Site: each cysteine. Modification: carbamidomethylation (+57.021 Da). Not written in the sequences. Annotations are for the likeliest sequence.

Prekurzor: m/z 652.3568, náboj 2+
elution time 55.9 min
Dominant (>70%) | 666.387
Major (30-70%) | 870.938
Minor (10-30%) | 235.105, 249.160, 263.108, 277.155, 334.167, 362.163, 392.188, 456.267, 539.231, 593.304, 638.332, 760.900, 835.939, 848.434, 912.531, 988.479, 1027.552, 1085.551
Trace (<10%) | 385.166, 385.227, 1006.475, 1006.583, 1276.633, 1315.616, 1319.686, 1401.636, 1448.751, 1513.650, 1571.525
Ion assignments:
| m/z | ion |
|---|---|
| 456.27 | y4 |
| 666.39 | y6 +PI |
| 912.53 | y8 +FV |
| 1027.55 | y9 +D |
| 277.16 | b2 +YI |
| 392.19 | b3 +D |
| 539.23 | b4 +F |
| 638.33 | b5 +V |
| 848.43 | b7 +PI |
| 249.16 | a2 |
| 235.11 | int. DF-28 |
| 263.11 | int. DF |
Peptide call: YIDFVPIPSPR
Chance of being right: 99%
Other possibilities: none found
Modified residues: none
Molecular formula: C63H94N14O16
Error: +1.4 ppm
Bond coverage: 5 of 10
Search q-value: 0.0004
Measured neutral mass: 1302.699 Da

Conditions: The digestion used trypsin.